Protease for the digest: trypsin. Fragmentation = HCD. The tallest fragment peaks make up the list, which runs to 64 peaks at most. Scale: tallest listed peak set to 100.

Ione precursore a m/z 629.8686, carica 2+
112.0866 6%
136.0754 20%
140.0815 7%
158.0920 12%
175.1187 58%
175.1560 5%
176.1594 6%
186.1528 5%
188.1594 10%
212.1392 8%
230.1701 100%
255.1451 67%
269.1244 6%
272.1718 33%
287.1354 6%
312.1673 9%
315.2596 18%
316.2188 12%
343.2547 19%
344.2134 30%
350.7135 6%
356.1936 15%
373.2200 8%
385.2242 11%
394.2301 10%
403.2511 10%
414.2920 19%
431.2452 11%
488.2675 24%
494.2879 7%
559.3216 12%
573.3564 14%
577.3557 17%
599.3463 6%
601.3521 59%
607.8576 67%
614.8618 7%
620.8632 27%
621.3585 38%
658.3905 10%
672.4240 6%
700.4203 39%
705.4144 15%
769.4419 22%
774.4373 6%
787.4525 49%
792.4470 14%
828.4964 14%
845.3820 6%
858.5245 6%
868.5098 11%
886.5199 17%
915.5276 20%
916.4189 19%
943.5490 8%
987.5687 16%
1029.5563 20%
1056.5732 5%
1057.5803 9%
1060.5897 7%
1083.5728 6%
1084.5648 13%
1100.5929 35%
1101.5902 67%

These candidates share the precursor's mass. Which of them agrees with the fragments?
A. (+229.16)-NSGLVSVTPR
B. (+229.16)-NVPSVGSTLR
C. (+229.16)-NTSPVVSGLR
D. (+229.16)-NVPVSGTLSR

Choose A, (+229.16)-NSGLVSVTPR. The b and y ions that match come to 15 for A, 3 for B, 3 for C and 3 for D.

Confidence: 99%
Peaks accounted for: y1 = 175.1187, y2 = 272.1718, y3 = 373.2200, y5 = 559.3216, y6 = 658.3905, y8 = 828.4964, y9 = 915.5276, b1 = 344.2134, b2 = 431.2452, b3 = 488.2675, b4 = 601.3521, b5 = 700.4203, b6 = 787.4525, b7 = 886.5199, b8 = 987.5687, y1-NH3 = 158.0920, y2-NH3 = 255.1451, y3-NH3 = 356.1936, b6-H2O = 769.4419, b7-H2O = 868.5098, a1 = 316.2188, a2 = 403.2511, a4 = 573.3564, a5 = 672.4240, a7 = 858.5245, precursor-H2O++ = 620.8632, precursor-NH3++ = 621.3585, immonium R-NH3 = 112.0866, cleaved tag = 230.1701